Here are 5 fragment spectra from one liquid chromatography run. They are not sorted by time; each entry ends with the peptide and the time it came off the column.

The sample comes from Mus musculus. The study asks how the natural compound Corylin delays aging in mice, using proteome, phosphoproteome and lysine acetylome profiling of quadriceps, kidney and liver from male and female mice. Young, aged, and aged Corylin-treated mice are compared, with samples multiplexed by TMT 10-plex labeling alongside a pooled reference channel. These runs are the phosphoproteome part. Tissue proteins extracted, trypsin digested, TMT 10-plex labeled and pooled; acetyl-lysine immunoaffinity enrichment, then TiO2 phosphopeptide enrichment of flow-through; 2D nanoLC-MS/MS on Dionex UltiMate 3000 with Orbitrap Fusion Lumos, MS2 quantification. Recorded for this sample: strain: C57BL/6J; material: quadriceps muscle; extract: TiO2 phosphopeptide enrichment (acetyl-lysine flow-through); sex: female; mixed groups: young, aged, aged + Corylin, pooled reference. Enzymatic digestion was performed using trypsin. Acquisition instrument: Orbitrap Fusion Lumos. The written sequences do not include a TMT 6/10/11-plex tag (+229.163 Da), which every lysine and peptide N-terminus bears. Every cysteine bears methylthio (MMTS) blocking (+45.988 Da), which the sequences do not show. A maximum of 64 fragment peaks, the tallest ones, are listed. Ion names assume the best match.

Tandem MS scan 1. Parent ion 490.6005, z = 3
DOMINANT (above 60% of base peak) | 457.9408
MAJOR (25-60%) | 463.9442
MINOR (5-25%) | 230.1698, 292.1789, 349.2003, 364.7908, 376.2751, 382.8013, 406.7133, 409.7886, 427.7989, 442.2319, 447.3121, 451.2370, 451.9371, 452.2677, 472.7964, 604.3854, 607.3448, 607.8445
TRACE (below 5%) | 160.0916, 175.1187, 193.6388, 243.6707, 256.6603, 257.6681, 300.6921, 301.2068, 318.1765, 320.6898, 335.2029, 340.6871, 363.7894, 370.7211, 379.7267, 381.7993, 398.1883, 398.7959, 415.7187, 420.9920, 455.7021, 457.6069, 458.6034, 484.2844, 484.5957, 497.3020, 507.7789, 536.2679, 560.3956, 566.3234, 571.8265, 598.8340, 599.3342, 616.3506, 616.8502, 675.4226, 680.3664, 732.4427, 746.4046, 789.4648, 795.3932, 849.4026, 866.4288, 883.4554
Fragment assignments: y1 = 376.2751 | y3 = 604.3854 | y4 = 675.4226 | y5 = 789.4648 | b1²⁺ = 193.6388 | b2²⁺ = 257.6681 | b4²⁺ = 398.1883 | b2-NH3 = 497.3020 | b3-H3PO4²⁺ = 292.1789 | b4-H3PO4²⁺ = 349.2003 | b6-H3PO4 = 883.4554 | b6-H3PO4²⁺ = 442.2319 | prec-H3PO4³⁺ = 457.9408 | prec-H2O³⁺ = 484.5957 | intact tag = 230.1698
Best hit: RQS(ph)NADIK
Chance of being right: 0.99
Eluted at 19.8 min

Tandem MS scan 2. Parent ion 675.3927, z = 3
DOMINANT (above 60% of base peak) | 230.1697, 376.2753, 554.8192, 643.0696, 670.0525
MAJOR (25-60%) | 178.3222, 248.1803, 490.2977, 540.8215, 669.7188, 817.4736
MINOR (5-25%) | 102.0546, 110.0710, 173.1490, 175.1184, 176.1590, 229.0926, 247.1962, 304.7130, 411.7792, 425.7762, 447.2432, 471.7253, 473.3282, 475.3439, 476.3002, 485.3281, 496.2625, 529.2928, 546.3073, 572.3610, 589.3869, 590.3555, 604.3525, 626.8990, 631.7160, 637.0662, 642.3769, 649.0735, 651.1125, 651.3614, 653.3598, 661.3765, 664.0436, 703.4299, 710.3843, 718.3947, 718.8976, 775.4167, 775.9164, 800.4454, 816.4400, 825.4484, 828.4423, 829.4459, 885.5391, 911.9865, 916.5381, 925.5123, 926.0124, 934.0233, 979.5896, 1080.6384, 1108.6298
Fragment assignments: y1 = 376.2753 | y2 = 475.3439 | y3 = 589.3869 | y4 = 703.4299 | y5 = 817.4736 | y6 = 916.5381 | b5²⁺ = 425.7762 | b6 = 979.5896 | b6²⁺ = 490.2977 | b7 = 1108.6298 | b7²⁺ = 554.8192 | b8²⁺ = 604.3525 | b9²⁺ = 661.3765 | b10²⁺ = 718.3947 | b11²⁺ = 775.4167 | y3-NH3 = 572.3610 | y5-NH3 = 800.4454 | b7-NH3²⁺ = 546.3073 | b12-NH3²⁺ = 816.4400 | a7 = 1080.6384 | prec-NH3³⁺ = 669.7188 | immonium E = 102.0546 | immonium H = 110.0710 | intact tag = 230.1697 | b10²⁺ iso1 = 718.8976 | b11²⁺ iso1 = 775.9164
Best hit: RLHTLEEVNNNVK
Chance of being right: 0.99
Eluted at 37.3 min

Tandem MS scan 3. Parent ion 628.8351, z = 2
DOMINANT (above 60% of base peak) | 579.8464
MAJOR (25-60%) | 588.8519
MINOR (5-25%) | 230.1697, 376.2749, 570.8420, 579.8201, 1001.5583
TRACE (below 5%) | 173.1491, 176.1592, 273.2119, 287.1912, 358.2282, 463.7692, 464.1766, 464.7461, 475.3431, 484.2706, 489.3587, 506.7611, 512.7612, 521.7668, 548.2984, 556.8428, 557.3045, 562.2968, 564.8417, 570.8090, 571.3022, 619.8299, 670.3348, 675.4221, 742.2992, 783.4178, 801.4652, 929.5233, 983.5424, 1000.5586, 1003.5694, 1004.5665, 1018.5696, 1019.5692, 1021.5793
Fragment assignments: y1 = 376.2749 | y2 = 489.3587 | y4 = 675.4221 | b1 = 287.1912 | b2 = 358.2282 | y6-H3PO4 = 801.4652 | b4-H3PO4 = 484.2706 | b6-H3PO4 = 670.3348 | b7-H3PO4 = 783.4178 | prec-H3PO4²⁺ = 579.8464 | prec-H2O²⁺ = 619.8299 | intact tag = 230.1697
Best hit: GAGS(ph)GELK
Chance of being right: 0.99
Eluted at 27.3 min

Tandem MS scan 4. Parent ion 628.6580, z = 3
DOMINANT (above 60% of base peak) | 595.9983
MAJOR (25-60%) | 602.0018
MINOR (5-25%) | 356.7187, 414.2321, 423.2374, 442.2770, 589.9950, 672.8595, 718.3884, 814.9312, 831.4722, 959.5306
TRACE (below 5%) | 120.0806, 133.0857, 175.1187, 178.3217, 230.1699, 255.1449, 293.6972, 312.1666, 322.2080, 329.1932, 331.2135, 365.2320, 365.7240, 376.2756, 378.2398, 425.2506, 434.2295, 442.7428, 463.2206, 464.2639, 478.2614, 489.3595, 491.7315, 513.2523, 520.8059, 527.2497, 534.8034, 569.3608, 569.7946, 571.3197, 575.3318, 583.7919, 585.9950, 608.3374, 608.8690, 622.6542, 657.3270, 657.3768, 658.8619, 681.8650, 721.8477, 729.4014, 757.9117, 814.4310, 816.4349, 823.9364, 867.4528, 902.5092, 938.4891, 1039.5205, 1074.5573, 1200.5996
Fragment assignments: y1 = 175.1187 | y3 = 329.1932 | y4 = 442.2770 | y5 = 571.3197 | y6 = 718.3884 | y7 = 831.4722 | y8 = 902.5092 | y9 = 959.5306 | y10 = 1074.5573 | b3²⁺ = 293.6972 | b4²⁺ = 322.2080 | b6²⁺ = 463.2206 | b7²⁺ = 491.7315 | b8²⁺ = 527.2497 | b9²⁺ = 583.7919 | b10²⁺ = 657.3270 | b11²⁺ = 721.8477 | y2-NH3 = 255.1449 | y3-NH3 = 312.1666 | y4-NH3 = 425.2506 | y12-H3PO4 = 1200.5996 | b3-NH3 = 569.3608 | b5-H3PO4²⁺ = 356.7187 | b6-H3PO4²⁺ = 414.2321 | b7-H3PO4²⁺ = 442.7428 | b8-H3PO4²⁺ = 478.2614 | b9-H3PO4²⁺ = 534.8034 | b10-H3PO4²⁺ = 608.3374 | b11-H3PO4²⁺ = 672.8595 | b12-H3PO4²⁺ = 729.4014 | b13-H3PO4²⁺ = 757.9117 | prec-H3PO4³⁺ = 595.9983 | prec-H2O³⁺ = 622.6542 | immonium F = 120.0806 | intact tag = 230.1699
Best hit: SIRGS(ph)DGAIFELGPR
Chance of being right: 0.98
Eluted at 59.5 min

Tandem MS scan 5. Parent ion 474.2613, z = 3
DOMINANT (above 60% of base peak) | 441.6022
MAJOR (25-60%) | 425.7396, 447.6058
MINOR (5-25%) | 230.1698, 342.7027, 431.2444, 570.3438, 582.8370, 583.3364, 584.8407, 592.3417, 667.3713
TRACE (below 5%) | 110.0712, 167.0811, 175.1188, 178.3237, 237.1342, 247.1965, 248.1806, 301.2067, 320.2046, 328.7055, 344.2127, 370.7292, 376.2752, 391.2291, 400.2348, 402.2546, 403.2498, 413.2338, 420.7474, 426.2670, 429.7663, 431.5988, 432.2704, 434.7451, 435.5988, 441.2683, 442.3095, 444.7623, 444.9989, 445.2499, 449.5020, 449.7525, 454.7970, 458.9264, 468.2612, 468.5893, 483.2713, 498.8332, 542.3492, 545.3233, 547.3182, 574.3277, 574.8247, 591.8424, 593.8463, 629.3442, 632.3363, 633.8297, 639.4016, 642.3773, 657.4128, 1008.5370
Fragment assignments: y1 = 376.2752 | b1 = 344.2127 | b2 = 431.2444 | b4²⁺ = 342.7027 | b5²⁺ = 391.2291 | y3-H3PO4 = 542.3492 | y4-H3PO4 = 639.4016 | y4-H3PO4²⁺ = 320.2046 | b2-H2O = 413.2338 | b4-NH3 = 667.3713 | b6-H3PO4²⁺ = 425.7396 | a2 = 403.2498 | prec-H3PO4³⁺ = 441.6022 | prec-H2O³⁺ = 468.2612 | prec-NH3³⁺ = 468.5893 | intact tag = 230.1698
Best hit: NSPRPS(ph)PK
Chance of being right: 0.99
Eluted at 17.2 min